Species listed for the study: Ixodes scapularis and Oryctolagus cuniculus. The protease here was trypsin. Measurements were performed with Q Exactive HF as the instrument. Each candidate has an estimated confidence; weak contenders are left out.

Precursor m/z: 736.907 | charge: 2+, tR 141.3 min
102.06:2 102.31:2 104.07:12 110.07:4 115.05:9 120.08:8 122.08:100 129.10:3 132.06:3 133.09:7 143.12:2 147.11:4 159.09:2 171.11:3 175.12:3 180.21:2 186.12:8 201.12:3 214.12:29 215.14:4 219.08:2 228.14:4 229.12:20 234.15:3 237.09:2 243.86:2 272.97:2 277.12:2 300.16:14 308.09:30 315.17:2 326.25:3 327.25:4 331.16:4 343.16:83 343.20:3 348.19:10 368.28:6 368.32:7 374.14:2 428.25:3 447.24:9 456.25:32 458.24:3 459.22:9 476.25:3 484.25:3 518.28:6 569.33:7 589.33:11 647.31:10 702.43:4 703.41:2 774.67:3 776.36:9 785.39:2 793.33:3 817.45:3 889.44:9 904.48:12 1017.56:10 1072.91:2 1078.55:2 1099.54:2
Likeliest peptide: [Carbamyl]-AVEILSDILQNSK, probable
PTMs: carbamylation on the N-terminus | Molecular formula: C63H109N17O23 | Intensity explained: 48% | Bond coverage: 12 of 12 | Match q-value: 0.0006 | Order taken from the database: none
Ion assignments:
y1 147.11
y2 234.15
y3 348.19
y4 476.25
y5 589.33
y6 702.43
y7 817.45
y8 904.48
y9 1017.56
b1 115.05
b2 214.12
b3 343.16
b4 456.25
b5 569.33
y1-H2O 129.10
y3-NH3 331.16
y4-H2O 458.24
y4-NH3 459.22
a2 186.12
a3 315.17
a4 428.25
int LS 201.12
int VE 229.12
Imm-E 102.06